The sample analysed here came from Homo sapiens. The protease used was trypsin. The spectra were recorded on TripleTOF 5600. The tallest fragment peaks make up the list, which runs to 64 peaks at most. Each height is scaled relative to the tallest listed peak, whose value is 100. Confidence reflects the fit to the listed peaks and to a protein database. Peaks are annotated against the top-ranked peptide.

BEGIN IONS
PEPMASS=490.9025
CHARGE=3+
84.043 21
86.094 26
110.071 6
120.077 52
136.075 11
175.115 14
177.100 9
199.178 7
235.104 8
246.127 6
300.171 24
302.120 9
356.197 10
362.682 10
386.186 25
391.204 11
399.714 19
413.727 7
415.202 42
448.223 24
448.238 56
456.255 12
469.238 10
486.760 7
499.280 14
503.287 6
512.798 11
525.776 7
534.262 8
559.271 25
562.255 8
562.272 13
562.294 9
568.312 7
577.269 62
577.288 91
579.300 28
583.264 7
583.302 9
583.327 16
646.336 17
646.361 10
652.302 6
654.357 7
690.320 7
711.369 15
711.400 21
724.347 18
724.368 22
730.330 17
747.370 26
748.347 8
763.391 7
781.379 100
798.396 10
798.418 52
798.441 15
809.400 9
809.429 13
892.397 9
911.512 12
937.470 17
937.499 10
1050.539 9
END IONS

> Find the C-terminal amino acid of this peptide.
R = arginine.

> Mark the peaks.
mz,ion
781.379,y6
577.269,y4
448.238,y3
415.202,b3
86.094,immonium L/I
559.271,y4-H2O
300.171,b2
724.347,y5
730.330,b6-NH3
562.272,b4
362.682,y5++
892.397,y7-NH3
690.320,b5

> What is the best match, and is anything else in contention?
* LWDFQGFEC[Carbamidomethyl]IR, almost certain

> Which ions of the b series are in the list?
b2, b3, b4 and b5.